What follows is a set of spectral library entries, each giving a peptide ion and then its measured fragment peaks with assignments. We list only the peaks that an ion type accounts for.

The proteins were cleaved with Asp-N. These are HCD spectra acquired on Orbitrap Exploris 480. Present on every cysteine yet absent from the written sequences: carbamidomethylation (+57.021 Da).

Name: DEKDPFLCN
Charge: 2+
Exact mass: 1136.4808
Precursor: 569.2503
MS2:
120.081 (0.67) imm(F)
133.043 (0.95) imm(C(cam))
133.061 (1.00) y1
217.082 (0.26) a2
217.134 (0.12) int(PF-CO)
245.077 (0.08) b2
245.129 (0.27) int(PF)
246.128 (0.07) int(LC-CO)
274.122 (0.21) int(LC)
275.081 (0.23) y2-H2O
276.065 (0.54) y2-NH3
293.092 (0.96) y2
355.162 (0.07) b3-H2O
358.212 (0.14) int(PFL)
360.155 (0.18) int(DPF)
373.171 (0.16) b3
406.176 (0.09) y3
470.188 (0.13) b4-H2O
473.239 (0.13) int(DPFL)
488.199 (0.51) b4
488.251 (0.11) int(KDPF)
585.251 (0.10) b5
633.272 (0.09) y5-NH3
650.298 (0.08) y5
732.322 (0.59) b6
827.396 (0.07) b7-H2O
845.406 (0.45) b7
893.425 (0.11) y7
$$$$
ID confidence: 99%

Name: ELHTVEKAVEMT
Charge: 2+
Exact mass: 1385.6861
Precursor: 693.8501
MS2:
120.066 (0.57) y1
143.118 (0.25) int(AV-CO)
171.113 (0.21) int(AV)
201.124 (0.17) int(TV)
215.139 (0.45) a2
229.118 (0.28) int(VE)
233.096 (0.47) y2-H2O
239.114 (0.32) int(HT)
251.106 (0.65) y2
251.150 (0.13) int(LH)
261.090 (0.23) int(EM)
362.140 (0.16) y3-H2O
362.183 (0.39) b3-H2O
380.193 (1.00) b3
428.251 (0.19) int(VEKA)
445.740 (0.21) b8-H2O^2+
454.746 (0.20) b8^2+
463.230 (0.43) b4-H2O
481.241 (0.33) b4
559.796 (0.18) b10-H2O^2+
562.298 (0.41) b5-H2O
563.782 (0.38) y10-H2O^2+
568.802 (0.20) b10^2+
572.788 (0.44) y10^2+
580.310 (0.29) b5
625.318 (0.18) b11-H2O^2+
678.350 (0.16) y6
684.845 (0.27) precursor-H2O^2+
691.341 (0.41) b6-H2O
709.352 (0.48) b6
807.393 (0.18) y7
819.438 (0.18) b7-H2O
837.449 (0.21) b7
888.451 (0.23) y8-H2O
890.476 (0.50) b8-H2O
906.459 (0.22) y8
908.485 (0.44) b8
989.542 (0.17) b9-H2O
1118.587 (0.21) b10-H2O
1136.595 (0.35) b10
$$$$
ID confidence: 99%

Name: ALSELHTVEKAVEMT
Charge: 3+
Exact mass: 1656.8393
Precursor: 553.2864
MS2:
120.066 (0.24) y1
157.134 (1.00) a2
185.129 (0.21) b2
201.124 (0.04) int(LS)
217.082 (0.09) int(SE)
229.118 (0.04) int(VE)
233.096 (0.06) y2-H2O
251.107 (0.08) y2
251.151 (0.04) int(LH)
261.091 (0.05) int(EM)
467.226 (0.12) int(SELH)
563.781 (0.04) y10-H2O^2+
572.786 (0.03) y10^2+
590.325 (0.03) b11^2+
737.368 (0.06) y13^2+
807.393 (0.04) y7
888.456 (0.04) y8-H2O
1007.514 (0.09) y9
$$$$
ID confidence: 99%

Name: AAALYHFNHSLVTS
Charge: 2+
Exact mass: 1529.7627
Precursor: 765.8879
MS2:
136.076 (0.08) imm(Y)
143.082 (0.32) b2
173.129 (0.09) int(SL-CO)
189.087 (0.07) y2-H2O
201.123 (0.29) int(SL)
207.098 (0.25) y2
214.119 (0.68) b3
299.208 (0.20) a4
327.204 (0.23) b4
399.180 (0.05) int(HFN)
490.266 (0.09) b5
513.252 (0.51) b9^2+
547.763 (0.92) b10-H2O^2+
556.768 (1.00) b10^2+
604.305 (0.46) b11-H2O^2+
613.311 (0.22) b11^2+
613.811 (0.26) b11^2+ isotope
627.327 (0.13) b6
662.849 (0.09) b12^2+
757.388 (0.06) y7
774.396 (0.09) b7
888.441 (0.22) b8
997.502 (0.07) a9
1025.496 (0.09) b9
1041.511 (0.07) y9
1094.526 (0.06) b10-H2O
1095.522 (0.07) b10-H2O isotope
1112.538 (0.10) b10
1204.581 (0.08) y10
1225.620 (0.08) b11
1324.680 (0.06) b12
$$$$
ID confidence: 99%